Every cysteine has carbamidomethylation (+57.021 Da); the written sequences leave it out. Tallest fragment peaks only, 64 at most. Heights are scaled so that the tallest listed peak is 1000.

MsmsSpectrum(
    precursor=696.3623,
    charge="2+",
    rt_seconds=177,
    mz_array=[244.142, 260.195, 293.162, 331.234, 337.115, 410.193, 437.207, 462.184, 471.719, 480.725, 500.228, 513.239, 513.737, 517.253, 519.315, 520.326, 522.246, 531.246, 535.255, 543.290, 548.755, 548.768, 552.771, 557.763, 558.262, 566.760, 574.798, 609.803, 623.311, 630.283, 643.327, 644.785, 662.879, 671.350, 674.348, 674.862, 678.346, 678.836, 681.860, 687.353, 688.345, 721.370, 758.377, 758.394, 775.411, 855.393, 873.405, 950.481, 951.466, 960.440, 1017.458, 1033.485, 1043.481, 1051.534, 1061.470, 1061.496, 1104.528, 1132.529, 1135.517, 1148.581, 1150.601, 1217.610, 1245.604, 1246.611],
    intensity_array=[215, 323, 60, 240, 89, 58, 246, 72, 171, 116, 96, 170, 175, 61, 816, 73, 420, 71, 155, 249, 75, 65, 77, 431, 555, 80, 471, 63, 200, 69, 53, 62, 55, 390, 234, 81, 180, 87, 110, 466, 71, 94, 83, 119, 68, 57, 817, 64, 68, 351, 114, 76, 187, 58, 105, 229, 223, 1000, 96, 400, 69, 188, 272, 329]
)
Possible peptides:
* SRPTTQSDSSVVK	99%
Chemical formula: C56H98N18O23 | Precursor mass error: +3.5 ppm | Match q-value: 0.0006 | Measured neutral mass: 1390.710 Da
Fragment assignments:
b2+: 244.142
b8++: 437.207
b9-H2O++: 471.719
b9++: 480.725
y5+: 519.315
b5+: 543.290
y11++: 574.798
b12++: 623.311
b6+: 671.350
precursor-H2O++: 687.353
y7+: 721.370
b7+: 758.377
b8-H2O+: 855.393
b8+: 873.405
y9+: 950.481
b9+: 960.440
y10+: 1051.534
y11+: 1148.581
a12+: 1217.610
b12+: 1245.604
b12+ 13C: 1246.611

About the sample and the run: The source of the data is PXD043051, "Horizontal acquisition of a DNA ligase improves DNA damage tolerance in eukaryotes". organism=Adineta vaga. Sample details: material: whole animal soluble protein extract. enzyme=trypsin. Mass spectrometer: timsTOF Pro.